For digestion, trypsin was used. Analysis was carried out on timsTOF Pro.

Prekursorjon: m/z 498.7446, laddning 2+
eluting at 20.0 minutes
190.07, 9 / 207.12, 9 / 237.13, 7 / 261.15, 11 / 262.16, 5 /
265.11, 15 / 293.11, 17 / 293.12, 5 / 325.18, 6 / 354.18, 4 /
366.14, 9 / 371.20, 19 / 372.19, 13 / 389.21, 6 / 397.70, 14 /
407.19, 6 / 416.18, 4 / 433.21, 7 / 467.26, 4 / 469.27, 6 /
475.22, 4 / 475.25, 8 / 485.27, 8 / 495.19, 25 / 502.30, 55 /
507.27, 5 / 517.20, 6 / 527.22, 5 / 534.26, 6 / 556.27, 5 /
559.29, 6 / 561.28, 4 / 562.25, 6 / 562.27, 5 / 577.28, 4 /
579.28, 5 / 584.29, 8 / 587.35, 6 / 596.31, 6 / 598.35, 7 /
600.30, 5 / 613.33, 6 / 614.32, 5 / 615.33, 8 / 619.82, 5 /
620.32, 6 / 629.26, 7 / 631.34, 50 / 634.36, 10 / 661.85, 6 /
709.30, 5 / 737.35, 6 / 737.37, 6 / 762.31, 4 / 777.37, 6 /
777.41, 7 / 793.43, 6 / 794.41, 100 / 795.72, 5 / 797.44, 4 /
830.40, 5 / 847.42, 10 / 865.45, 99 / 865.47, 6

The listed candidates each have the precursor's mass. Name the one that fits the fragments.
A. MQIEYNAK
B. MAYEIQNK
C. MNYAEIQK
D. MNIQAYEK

B, sequence MAYEIQNK.

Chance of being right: 99%
Ions assigned:
y(2) 261.15
b(3) 366.14
y(3)-H2O 371.20
y(3)-NH3 372.19
y(3) 389.21
y(6)++ 397.70
y(4)-NH3 485.27
b(4) 495.19
y(4) 502.30
internal YEIQ 534.26
y(5)-H2O 613.33
y(5)-NH3 614.32
y(5) 631.34
y(6)-NH3 777.37
y(6) 794.41
y(7)-H2O 847.42
y(7) 865.45